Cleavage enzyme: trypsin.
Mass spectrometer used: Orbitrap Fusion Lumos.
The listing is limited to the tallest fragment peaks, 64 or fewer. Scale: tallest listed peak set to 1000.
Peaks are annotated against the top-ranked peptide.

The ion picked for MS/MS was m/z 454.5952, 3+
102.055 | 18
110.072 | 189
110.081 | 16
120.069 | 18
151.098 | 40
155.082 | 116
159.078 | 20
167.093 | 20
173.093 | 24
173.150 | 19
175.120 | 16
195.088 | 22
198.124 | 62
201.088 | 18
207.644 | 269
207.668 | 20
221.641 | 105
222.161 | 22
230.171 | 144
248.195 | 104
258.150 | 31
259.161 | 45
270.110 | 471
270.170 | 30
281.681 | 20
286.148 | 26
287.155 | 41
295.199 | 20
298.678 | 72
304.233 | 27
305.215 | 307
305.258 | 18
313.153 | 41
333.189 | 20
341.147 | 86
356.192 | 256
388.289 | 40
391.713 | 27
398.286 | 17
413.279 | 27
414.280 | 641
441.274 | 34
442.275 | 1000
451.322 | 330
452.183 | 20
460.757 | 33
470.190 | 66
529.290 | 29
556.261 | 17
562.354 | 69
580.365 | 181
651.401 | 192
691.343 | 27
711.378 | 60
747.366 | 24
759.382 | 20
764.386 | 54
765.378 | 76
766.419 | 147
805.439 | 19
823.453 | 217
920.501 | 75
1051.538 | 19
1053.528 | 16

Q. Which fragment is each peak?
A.
451.322	y1 +K(+304.21)
580.365	y2 +E
651.401	y3 +A
823.453	y5 +GD
920.501	y6 +P
460.757	y6^2+
442.275	b1 +(+304.21)-H
221.641	b1^2+
270.170	b2^2+ +P
298.678	b3^2+ +G
711.378	b4 +D
356.192	b4^2+
391.713	b5^2+ +A
562.354	y2-18
281.681	y2-18^2+
805.439	y5-18
414.280	a1
155.082	int(PG)
173.093	int(AE-28)
201.088	int(AE)
270.110	int(PGD)
341.147	int(PGDA)
470.190	int(PGDAE)
102.055	Imm-E
110.072	Imm-H
305.215	intact tag

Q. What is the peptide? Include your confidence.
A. (+304.21)-HPGDAEK(+304.21) - 99%

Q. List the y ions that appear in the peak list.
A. y1, y2, y3, y5 and y6.

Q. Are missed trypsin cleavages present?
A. There are none.

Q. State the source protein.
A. Dedicator of cytokinesis protein 3 (Dock3, Q8CIQ7), residues 1569 to 1575.